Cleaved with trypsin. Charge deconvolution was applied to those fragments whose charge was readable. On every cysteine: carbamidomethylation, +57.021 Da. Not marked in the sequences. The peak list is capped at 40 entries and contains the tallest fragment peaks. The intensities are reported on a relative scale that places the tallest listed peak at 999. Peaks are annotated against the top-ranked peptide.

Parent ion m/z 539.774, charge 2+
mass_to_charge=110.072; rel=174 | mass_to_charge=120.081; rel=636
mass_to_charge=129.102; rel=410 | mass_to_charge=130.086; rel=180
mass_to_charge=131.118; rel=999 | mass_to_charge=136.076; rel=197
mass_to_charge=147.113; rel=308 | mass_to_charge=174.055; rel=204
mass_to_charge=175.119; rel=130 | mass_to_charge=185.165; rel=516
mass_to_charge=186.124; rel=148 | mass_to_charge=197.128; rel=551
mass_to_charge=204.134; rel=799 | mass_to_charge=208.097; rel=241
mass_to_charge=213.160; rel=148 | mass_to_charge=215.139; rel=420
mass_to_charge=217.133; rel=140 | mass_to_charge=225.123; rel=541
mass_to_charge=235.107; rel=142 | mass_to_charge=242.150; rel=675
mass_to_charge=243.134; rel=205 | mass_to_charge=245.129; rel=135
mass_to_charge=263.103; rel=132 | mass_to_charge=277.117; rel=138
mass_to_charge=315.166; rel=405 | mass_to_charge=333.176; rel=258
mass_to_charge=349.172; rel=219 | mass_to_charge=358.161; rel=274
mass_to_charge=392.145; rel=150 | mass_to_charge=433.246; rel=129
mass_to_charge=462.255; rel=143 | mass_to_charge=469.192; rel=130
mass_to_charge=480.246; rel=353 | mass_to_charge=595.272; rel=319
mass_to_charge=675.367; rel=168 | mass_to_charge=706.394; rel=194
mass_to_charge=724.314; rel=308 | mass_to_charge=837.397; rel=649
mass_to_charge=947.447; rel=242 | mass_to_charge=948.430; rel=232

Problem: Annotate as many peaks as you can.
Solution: F immonium = 120.081 | y1-H2O = 129.102 | y1-NH3 = 130.086 | y1 = 147.113 | y2-H2O = 186.124 | y2 = 204.134 | internal LE-CO = 215.139 | b2-NH3 = 225.123 | internal DF-CO = 235.107 | b2 = 242.150 | internal LE = 243.134 | internal DF = 263.103 | internal FE = 277.117 | y3-H2O = 315.166 | y3 = 333.176 | internal LED = 358.161 | internal EDF = 392.145 | y4 = 480.246 | y5 = 595.272 | y6 = 724.314 | y7 = 837.397 | y8-H2O = 947.447 | y8-NH3 = 948.430

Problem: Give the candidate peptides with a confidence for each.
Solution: LQLEDFEGK
Match confidence: confident

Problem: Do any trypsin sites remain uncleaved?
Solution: No site was missed.

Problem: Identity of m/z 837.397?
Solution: The ion observed at m/z 837.397 is y7. It represents the last 7 residues (LEDFEGK), charge 1+.

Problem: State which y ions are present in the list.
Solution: y1, y2, y3, y4, y5, y6 and y7.

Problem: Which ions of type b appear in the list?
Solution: b2.